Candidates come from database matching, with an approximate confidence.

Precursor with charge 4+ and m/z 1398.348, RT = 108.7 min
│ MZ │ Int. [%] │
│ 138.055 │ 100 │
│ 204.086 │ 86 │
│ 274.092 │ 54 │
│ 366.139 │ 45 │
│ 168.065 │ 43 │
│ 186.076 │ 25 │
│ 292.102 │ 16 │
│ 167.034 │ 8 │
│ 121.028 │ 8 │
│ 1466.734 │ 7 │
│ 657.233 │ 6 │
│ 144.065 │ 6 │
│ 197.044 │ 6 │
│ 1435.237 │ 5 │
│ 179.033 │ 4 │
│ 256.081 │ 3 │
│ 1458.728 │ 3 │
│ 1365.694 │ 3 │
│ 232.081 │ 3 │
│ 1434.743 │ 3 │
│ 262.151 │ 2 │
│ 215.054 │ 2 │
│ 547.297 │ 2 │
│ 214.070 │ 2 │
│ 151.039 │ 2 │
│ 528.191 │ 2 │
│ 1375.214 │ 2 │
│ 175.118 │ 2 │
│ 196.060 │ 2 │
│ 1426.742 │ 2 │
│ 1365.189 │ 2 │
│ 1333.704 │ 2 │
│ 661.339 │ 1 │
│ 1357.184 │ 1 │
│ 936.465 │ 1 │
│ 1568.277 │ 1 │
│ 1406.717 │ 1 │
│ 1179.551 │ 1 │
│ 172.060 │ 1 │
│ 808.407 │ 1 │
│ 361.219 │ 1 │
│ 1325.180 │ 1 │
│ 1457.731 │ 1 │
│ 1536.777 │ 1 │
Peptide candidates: {"[TMTpro]-M[Oxidation]LN[Glycan:HexNAc5Hex6NeuAc3]TSSLLEQLNEQFNWVSR": "90%"}
Modified residues: a TMTpro tag on the N-terminus, oxidation on M1 and an N-glycan of composition HexNAc5Hex6NeuAc3 on N3
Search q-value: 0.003
Protein match: Clusterin (CLU, P10909)
Location: 352-371
Protein's organism: Homo sapiens
Observed mass: 5589.363 Da
Stretches of unproven order: M1-L11, N12-E13
Peak assignments: y1 = 175.118; y2 = 262.151; y3 = 361.219; y4 = 547.297; y5 = 661.339; y6 = 808.407; y7 = 936.465; y9 = 1179.551; oxonium HexNAc fragment = 138.055; oxonium HexNAc fragment = 144.065; oxonium HexNAc-2H2O = 168.065; oxonium HexNAc-H2O = 186.076; oxonium HexNAc = 204.086; oxonium NeuAc-H2O = 274.092; oxonium NeuAc = 292.102; oxonium HexHexNAc = 366.139; oxonium Hex2HexNAc = 528.191; oxonium HexHexNAcNeuAc = 657.233; Y0(2+) = 1365.189; Y1(2+) = 1466.734; Y2(2+) = 1568.277; Y0(2+) iso1 = 1365.694

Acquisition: The sample derives from Homo sapiens. Protease used: trypsin. The peptide ions were fragmented by HCD; the mass spectrometer was Orbitrap Exploris 480.